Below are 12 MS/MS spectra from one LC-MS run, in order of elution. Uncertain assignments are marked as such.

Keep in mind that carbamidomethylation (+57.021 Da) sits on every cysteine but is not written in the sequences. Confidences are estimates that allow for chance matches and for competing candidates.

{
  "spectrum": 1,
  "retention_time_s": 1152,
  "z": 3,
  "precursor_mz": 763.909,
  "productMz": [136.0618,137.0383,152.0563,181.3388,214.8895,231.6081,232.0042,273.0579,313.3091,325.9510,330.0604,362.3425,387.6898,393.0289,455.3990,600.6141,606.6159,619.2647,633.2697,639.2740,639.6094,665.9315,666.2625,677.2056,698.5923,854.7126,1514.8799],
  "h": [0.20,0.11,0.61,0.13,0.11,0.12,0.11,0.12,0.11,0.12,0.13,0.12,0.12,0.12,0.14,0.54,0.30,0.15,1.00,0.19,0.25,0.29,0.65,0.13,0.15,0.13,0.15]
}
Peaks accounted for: none made
Interpretation: not identified
Observed mass: 2288.705 Da

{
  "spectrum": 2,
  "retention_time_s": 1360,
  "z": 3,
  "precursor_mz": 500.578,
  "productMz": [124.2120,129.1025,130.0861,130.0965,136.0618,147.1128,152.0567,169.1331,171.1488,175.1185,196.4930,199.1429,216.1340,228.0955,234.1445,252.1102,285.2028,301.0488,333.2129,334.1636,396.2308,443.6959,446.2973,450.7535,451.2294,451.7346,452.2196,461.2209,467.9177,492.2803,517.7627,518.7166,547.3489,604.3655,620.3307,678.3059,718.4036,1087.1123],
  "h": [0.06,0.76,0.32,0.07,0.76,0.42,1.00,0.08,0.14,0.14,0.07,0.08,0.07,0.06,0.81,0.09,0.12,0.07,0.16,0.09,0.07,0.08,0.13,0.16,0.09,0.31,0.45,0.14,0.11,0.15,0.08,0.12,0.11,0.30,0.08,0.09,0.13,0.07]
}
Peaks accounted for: 147.1128 -> y1 +K; 234.1445 -> y2 +S; 333.2129 -> y3 +V; 446.2973 -> y4 +L; 547.3489 -> y5 +T; 604.3655 -> y6 +G; 718.4036 -> y7 +N; 285.2028 -> b2 +RK; 129.1025 -> y1-H2O; 130.0861 -> y1-NH3; 216.1340 -> y2-H2O; 518.7166 -> b9-H2O++; 467.9177 -> prec-H3PO4+++
Interpretation: RKS(ph)SENNGTLVSK (uncertain, 50%); RKSS(ph)ENNGTLVSK (uncertain, 45%)
Positional isomers that this scan does not fully resolve.
Observed mass: 1498.712 Da

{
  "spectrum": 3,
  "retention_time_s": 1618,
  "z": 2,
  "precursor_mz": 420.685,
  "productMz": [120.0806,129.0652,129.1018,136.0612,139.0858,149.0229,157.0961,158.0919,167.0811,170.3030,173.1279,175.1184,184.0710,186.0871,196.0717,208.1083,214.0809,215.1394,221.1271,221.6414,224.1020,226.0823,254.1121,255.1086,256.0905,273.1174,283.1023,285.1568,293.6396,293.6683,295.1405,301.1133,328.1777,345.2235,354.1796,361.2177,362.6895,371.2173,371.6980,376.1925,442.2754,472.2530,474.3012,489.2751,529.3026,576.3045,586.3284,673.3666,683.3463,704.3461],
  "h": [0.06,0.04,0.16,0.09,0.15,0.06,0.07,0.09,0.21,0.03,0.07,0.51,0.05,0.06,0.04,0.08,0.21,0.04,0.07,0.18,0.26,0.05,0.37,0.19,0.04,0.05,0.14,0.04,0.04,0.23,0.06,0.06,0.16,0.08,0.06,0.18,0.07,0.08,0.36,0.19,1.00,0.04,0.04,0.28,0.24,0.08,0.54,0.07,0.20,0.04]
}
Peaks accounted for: 175.1184 -> y1 +R; 345.2235 -> y3 +GL; 442.2754 -> y4 +P; 221.6414 -> y4++; 529.3026 -> y5 +S; 158.0919 -> y1-NH3; 328.1777 -> y7-H3PO4++; 214.0809 -> b3-H3PO4; 301.1133 -> b4-H3PO4; 371.6980 -> prec-H3PO4++
Interpretation: SGS(ph)SPGLR (favoured, 70%); S(ph)GSSPGLR (outside chance, 25%)
Positional isomers that this scan does not fully resolve.
Observed mass: 839.355 Da

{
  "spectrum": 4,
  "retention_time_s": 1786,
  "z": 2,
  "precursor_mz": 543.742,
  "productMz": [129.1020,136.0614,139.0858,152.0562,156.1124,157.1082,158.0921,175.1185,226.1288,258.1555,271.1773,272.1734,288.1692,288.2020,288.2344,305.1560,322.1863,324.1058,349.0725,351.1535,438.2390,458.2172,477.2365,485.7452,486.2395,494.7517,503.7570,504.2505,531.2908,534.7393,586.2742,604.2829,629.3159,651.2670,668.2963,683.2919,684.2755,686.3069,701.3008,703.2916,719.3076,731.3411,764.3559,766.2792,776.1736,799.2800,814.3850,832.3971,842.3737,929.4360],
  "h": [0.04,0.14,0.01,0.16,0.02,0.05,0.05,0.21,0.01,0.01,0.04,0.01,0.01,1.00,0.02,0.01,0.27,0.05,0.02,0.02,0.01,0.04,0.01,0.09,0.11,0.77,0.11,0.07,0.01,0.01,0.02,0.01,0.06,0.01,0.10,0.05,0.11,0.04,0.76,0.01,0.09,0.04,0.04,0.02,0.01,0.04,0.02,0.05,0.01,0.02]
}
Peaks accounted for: 175.1185 -> y1 +R; 288.2020 -> y2 +L; 531.2908 -> y4 +QD; 258.1555 -> b2 +RT; 799.2800 -> b6; 157.1082 -> y1-H2O; 158.0921 -> y1-NH3; 271.1773 -> y2-NH3; 731.3411 -> y6-H3PO4; 832.3971 -> y7-H3PO4; 458.2172 -> b4-H3PO4; 586.2742 -> b5-H3PO4; 701.3008 -> b6-H3PO4; 351.1535 -> b6-H3PO4++; 814.3850 -> b7-H3PO4; 494.7517 -> prec-H3PO4++; 534.7393 -> prec-H2O++
Interpretation: RTMS(ph)QDLR (secure, 98%)
Elemental formula: C39H72N15O17PS | Cleavages seen: 4 of 7 | Observed mass: 1085.469 Da

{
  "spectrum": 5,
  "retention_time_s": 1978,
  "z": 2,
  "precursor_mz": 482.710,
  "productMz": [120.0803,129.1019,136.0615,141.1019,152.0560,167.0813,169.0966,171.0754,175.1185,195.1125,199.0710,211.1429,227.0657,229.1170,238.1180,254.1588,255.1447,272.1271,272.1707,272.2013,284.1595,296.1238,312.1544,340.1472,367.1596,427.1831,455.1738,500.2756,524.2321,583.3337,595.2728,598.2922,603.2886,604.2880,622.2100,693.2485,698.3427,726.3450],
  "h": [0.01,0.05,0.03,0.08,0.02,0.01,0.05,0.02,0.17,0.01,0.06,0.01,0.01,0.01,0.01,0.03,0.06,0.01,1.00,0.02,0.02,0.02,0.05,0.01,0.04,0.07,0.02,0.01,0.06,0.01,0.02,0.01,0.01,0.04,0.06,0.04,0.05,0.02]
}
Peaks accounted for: 175.1185 -> y1 +R; 272.1707 -> y2 +P; 500.2756 -> y4 +ID; 169.0966 -> b2 +AP; 693.2485 -> b6; 254.1588 -> y2-H2O; 255.1447 -> y2-NH3; 698.3427 -> y6-H3PO4; 238.1180 -> b3-H3PO4; 367.1596 -> b4-H3PO4; 595.2728 -> b6-H3PO4; 141.1019 -> a2; 229.1170 -> internal ID; 622.2100 -> internal PS(ph)EID
Interpretation: APS(ph)EIDPR (probable, 85%); something unlisted (outside chance, 15%)
Elemental formula: C37H62N11O17P | Cleavages seen: 4 of 7 | Observed mass: 963.405 Da

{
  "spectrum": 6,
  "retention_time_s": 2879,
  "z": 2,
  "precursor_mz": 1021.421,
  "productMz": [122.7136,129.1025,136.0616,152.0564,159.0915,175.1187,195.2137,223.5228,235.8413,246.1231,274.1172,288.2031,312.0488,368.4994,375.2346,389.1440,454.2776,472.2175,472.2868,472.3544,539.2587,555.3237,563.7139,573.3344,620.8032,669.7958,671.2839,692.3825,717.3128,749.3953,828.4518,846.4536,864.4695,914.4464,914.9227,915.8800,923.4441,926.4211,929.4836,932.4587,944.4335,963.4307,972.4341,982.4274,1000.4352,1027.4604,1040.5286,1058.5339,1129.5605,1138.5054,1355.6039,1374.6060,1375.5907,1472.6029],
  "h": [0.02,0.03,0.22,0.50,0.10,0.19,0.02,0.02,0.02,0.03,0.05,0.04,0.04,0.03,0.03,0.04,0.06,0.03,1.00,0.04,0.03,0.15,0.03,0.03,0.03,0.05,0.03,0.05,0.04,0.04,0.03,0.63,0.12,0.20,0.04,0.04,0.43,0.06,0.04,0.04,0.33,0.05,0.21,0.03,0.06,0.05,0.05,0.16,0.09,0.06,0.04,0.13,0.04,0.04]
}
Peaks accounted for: 175.1187 -> y1 +R; 288.2031 -> y2 +L; 375.2346 -> y3 +S; 472.2868 -> y4 +P; 944.4335 -> y8; 717.3128 -> b6; 454.2776 -> y4-H2O; 555.3237 -> y5-H3PO4; 692.3825 -> y6-H3PO4; 846.4536 -> y8-H3PO4; 926.4211 -> y8-H2O; 1355.6039 -> y12-H3PO4; 1000.4352 -> b9-H3PO4; 972.4341 -> prec-H3PO4++; 246.1231 -> internal SW-CO; 274.1172 -> internal SW; 389.1440 -> internal SWD; 159.0915 -> imm W
Interpretation: LSSWDQAET(ph)PGHT(ph)PSLR (secure, 98%)
Elemental formula: C81H126N24O34P2 | Cleavages seen: 6 of 16 | Observed mass: 2040.827 Da

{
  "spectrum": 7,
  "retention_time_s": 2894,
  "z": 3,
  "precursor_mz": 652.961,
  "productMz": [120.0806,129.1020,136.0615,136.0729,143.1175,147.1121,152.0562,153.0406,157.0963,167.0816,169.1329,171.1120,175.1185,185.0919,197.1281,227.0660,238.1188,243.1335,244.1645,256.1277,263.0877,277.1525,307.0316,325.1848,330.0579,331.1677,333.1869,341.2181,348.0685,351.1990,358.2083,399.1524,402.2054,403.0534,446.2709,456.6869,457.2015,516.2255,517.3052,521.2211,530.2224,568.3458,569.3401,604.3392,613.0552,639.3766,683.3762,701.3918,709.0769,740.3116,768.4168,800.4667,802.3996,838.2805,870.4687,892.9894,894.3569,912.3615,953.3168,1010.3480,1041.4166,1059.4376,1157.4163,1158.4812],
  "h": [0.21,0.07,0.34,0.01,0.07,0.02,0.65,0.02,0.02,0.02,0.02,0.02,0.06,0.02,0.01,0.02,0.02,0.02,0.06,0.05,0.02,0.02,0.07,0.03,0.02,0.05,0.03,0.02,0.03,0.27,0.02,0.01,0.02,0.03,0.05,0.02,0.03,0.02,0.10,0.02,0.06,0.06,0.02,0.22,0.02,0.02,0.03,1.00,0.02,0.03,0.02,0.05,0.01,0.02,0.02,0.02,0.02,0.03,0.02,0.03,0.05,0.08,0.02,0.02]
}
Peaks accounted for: 175.1185 -> y1 +R; 333.1869 -> y3 +GT; 446.2709 -> y4 +L; 517.3052 -> y5 +A; 604.3392 -> y6 +S; 701.3918 -> y7 +P; 351.1990 -> y7++; 800.4667 -> y8 +V; 331.1677 -> b3 +SDK; 953.3168 -> b9; 1010.3480 -> b10 +G; 1157.4163 -> b11 +F; 683.3762 -> y7-H2O; 457.2015 -> b5-H3PO4; 740.3116 -> b8-H3PO4; 912.3615 -> b10-H3PO4; 456.6869 -> b10-H3PO4++; 1059.4376 -> b11-H3PO4; 530.2224 -> b11-H3PO4++; 143.1175 -> internal LG-CO; 157.0963 -> internal PS-CO; 167.0816 -> internal PS-H2O; 169.1329 -> internal VP-CO; 171.1120 -> internal LG; 185.0919 -> internal PS; 197.1281 -> internal VP; 238.1188 -> internal PSA-H2O; 256.1277 -> internal PSA; 399.1524 -> internal PGED; 120.0806 -> imm F
Interpretation: SDKGS(ph)PGEDGFVPSALGTR (probable, 90%); S(ph)DKGSPGEDGFVPSALGTR (outside chance, 10%)
Positional isomers that this scan does not fully resolve.
Elemental formula: C79H126N23O33P | Cleavages seen: 10 of 18 | Observed mass: 1955.861 Da

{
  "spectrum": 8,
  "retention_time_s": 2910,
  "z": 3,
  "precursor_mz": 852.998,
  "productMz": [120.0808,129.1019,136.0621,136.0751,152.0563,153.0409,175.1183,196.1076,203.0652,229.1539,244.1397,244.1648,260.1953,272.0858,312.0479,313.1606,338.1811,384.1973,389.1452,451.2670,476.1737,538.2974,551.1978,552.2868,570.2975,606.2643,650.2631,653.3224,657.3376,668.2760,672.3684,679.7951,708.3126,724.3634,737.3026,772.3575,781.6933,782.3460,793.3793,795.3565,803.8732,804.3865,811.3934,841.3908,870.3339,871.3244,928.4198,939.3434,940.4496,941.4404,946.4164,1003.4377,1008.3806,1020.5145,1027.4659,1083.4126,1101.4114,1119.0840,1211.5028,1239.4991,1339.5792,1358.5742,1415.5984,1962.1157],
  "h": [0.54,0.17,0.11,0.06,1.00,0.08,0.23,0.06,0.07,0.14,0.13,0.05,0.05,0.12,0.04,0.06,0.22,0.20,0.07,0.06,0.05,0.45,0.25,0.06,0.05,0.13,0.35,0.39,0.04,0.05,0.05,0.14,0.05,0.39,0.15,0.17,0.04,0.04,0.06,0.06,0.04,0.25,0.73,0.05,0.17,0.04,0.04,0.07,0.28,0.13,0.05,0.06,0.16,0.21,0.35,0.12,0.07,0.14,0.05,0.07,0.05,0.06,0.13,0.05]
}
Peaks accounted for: 175.1183 -> y1 +R; 338.1811 -> y2 +Y; 451.2670 -> y3 +L; 538.2974 -> y4 +S; 653.3224 -> y5 +D; 724.3634 -> y6 +A; 811.3934 -> y7 +S; 1027.4659 -> y9 +SE; 244.1397 -> b2 +RS; 668.2760 -> b6; 870.3339 -> b8 +SD; 1101.4114 -> b11 +SSG; 793.3793 -> y7-H2O; 1211.5028 -> y11-H3PO4; 606.2643 -> y11-H3PO4++; 1358.5742 -> y12-H3PO4; 679.7951 -> y12-H3PO4++; 1415.5984 -> y13-H3PO4; 708.3126 -> y13-H3PO4++; 313.1606 -> b3-H3PO4; 384.1973 -> b4-H3PO4; 551.1978 -> b5-H2O; 570.2975 -> b6-H3PO4; 650.2631 -> b6-H2O; 657.3376 -> b7-H3PO4; 737.3026 -> b7-H2O; 772.3575 -> b8-H3PO4; 946.4164 -> b10-H3PO4; 1003.4377 -> b11-H3PO4; 1083.4126 -> b11-H2O; 203.0652 -> internal SD; 120.0808 -> imm F; 136.0751 -> imm Y
Interpretation: RSS(ph)ASVSDSSGFS(ph)DSESADSLYR (favoured, 80%); RS(ph)SASVSDSSGFS(ph)DSESADSLYR (outside chance, 20%)
Positional isomers that this scan does not fully resolve.
Observed mass: 2555.972 Da

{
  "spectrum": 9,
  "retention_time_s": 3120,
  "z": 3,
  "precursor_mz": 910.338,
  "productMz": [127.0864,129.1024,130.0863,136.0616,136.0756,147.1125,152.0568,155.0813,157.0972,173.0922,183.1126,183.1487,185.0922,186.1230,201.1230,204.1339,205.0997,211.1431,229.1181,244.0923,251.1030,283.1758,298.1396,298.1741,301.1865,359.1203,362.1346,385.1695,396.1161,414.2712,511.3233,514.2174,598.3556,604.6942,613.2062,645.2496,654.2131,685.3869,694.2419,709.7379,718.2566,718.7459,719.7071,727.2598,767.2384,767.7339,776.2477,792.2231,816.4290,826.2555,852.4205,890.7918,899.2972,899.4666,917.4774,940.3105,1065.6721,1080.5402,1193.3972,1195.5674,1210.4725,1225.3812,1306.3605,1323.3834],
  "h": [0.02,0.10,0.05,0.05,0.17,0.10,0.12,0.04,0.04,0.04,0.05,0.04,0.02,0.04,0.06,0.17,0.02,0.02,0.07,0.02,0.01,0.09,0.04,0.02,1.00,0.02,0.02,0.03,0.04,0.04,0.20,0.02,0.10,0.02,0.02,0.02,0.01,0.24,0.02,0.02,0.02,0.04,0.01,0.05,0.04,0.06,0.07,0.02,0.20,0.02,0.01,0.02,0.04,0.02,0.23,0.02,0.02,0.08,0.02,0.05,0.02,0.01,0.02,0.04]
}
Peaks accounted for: 147.1125 -> y1 +K; 204.1339 -> y2 +G; 301.1865 -> y3 +P; 414.2712 -> y4 +L; 511.3233 -> y5 +P; 598.3556 -> y6 +S; 685.3869 -> y7 +S; 816.4290 -> y8 +M; 917.4774 -> y9 +T; 1080.5402 -> y10 +Y; 1195.5674 -> y11 +D; 229.1181 -> b2 +LD; 396.1161 -> b3 +S(ph); 129.1024 -> y1-H2O; 130.0863 -> y1-NH3; 186.1230 -> y2-H2O; 283.1758 -> y3-H2O; 899.4666 -> y9-H2O; 298.1396 -> b3-H3PO4; 385.1695 -> b4-H3PO4; 514.2174 -> b5-H3PO4; 645.2496 -> b6-H3PO4; 654.2131 -> b11-H3PO4++; 776.2477 -> b13-H3PO4++; 201.1230 -> a2; 127.0864 -> internal PG-CO; 155.0813 -> internal PG; 157.0972 -> internal SP-CO; 183.1487 -> internal PL-CO; 185.0922 -> internal SP; 211.1431 -> internal PL; 244.0923 -> internal EN; 298.1741 -> internal SPL; 359.1203 -> internal NED; 136.0756 -> imm Y
Interpretation: LDS(ph)SEMDHS(ph)ENEDYTMSSPLPGK (probable, 90%); LDSS(ph)EMDHS(ph)ENEDYTMSSPLPGK (outside chance, 5%)
Positional isomers that this scan does not fully resolve.
Elemental formula: C105H163N27O50P2S2 | Cleavages seen: 13 of 22 | Observed mass: 2727.992 Da

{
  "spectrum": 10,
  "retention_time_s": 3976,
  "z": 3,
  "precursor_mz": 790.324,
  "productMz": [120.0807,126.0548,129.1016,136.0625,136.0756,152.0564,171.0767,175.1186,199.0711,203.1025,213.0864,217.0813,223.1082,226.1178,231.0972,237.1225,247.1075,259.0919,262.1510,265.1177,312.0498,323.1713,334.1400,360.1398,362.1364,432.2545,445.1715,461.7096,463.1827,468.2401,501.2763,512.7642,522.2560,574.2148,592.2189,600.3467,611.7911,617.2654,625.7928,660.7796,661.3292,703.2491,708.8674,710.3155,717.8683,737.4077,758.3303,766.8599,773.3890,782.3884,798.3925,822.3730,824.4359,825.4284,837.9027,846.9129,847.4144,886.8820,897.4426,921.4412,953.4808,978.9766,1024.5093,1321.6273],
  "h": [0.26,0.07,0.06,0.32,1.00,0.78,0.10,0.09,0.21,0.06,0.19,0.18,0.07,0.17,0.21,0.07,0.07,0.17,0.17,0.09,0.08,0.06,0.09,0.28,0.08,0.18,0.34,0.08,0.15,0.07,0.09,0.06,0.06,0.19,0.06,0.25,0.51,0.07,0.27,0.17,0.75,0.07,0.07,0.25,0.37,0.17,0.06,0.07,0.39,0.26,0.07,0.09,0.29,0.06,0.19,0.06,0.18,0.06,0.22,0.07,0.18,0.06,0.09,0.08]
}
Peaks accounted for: 175.1186 -> y1 +R; 262.1510 -> y2 +S; 432.2545 -> y4 +GI; 461.7096 -> y8++; 217.0813 -> b2 +ES; 501.2763 -> y5-H3PO4; 600.3467 -> y6-H3PO4; 737.4077 -> y7-H3PO4; 824.4359 -> y8-H3PO4; 953.4808 -> y9-H3PO4; 1024.5093 -> y10-H3PO4; 512.7642 -> y10-H3PO4++; 617.2654 -> y11-H2O++; 660.7796 -> y12-H3PO4++; 710.3155 -> y13-H3PO4++; 766.8599 -> y14-H3PO4++; 199.0711 -> b2-H2O; 362.1364 -> b3-H2O; 463.1827 -> b4-H2O; 592.2189 -> b5-H2O; 360.1398 -> internal TEE; 136.0756 -> imm Y
Interpretation: ESYTEEIVS(ph)EAESHVS(ph)GISR (secure, 99%)
Elemental formula: C92H147N25O44P2 | Cleavages seen: 5 of 19 | Observed mass: 2367.950 Da

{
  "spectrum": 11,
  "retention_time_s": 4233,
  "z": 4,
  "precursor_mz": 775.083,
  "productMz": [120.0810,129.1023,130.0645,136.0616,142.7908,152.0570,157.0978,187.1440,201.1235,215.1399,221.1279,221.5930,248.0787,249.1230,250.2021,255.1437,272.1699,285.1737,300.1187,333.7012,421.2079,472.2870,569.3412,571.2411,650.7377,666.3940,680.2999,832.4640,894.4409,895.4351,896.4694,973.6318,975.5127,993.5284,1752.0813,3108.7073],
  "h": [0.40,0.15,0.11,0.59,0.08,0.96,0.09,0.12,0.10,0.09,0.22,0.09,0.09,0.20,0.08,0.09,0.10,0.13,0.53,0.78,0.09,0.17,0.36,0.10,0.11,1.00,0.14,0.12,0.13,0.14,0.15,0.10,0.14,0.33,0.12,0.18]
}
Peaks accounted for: 272.1699 -> y2 +PR; 472.2870 -> y4 +SL; 569.3412 -> y5 +P; 285.1737 -> y5++; 666.3940 -> y6 +P; 333.7012 -> y6++; 896.4694 -> y8 +TE; 993.5284 -> y9 +P; 255.1437 -> y2-NH3; 975.5127 -> y9-H2O; 650.7377 -> b11-H3PO4++; 201.1235 -> internal SL; 300.1187 -> internal PSD; 120.0810 -> imm F
Interpretation: KTS(ph)FDQDS(ph)DVDIFPSDFPTEPPSLPR (outside chance, 35%); KT(ph)S(ph)FDQDSDVDIFPSDFPTEPPSLPR (outside chance, 25%); KT(ph)SFDQDS(ph)DVDIFPSDFPTEPPSLPR (outside chance, 20%); something unlisted (outside chance, 20%)
Positional isomers that this scan does not fully resolve.
Observed mass: 3096.303 Da

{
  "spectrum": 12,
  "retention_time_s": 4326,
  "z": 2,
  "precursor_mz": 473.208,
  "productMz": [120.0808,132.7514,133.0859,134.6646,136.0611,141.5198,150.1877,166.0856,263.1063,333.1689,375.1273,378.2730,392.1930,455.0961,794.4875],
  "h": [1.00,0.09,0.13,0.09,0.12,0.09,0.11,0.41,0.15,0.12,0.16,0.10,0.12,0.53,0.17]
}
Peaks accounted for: none made
Interpretation: none found
Observed mass: 944.401 Da

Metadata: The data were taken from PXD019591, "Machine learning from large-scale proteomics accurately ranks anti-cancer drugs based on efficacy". Taxon: Homo sapiens. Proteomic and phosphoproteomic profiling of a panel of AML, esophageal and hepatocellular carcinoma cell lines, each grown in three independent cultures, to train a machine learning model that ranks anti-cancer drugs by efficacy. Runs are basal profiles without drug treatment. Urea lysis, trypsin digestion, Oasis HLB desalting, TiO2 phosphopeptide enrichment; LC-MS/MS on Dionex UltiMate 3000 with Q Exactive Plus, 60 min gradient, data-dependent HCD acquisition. Recorded for this sample: material: cancer cell line. Enzyme used for proteolysis: trypsin. Fragmentation: HCD; instrument: Q Exactive Plus.